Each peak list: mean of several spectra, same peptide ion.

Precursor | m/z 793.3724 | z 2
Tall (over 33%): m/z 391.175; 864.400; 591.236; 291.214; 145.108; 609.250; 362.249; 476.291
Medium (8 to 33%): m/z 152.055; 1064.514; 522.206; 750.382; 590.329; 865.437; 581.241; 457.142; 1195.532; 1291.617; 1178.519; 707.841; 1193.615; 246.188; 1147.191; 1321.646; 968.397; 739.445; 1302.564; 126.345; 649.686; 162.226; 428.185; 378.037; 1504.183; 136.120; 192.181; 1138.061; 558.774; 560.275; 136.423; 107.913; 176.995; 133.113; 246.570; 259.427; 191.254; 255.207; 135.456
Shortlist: {"(itraq4)-MDMSINC(cam)NNAK(itraq4)": "99%"}
PTMs: an iTRAQ 4-plex tag on the N-terminus, carbamidomethylation on C7 and an iTRAQ 4-plex tag on K11
Chemical formula: C57[13C]6H108N18[15N]2O21S3
Calculated monoisotopic mass: 1584.7302 Da
Fragment ions:
* 291.214 = y1
* 362.249 = y2
* 476.291 = y3
* 590.329 = y4
* 750.382 = y5
* 864.400 = y6
* 1064.514 = y8
* 1195.532 = y9
* 391.175 = b2
* 522.206 = b3
* 609.250 = b4
* 1178.519 = y9-NH3
* 591.236 = b4-H2O
* 581.241 = a4
* 145.108 = cleaved tag

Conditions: Sample from Plasmodium falciparum. Fragmentation used: HCD.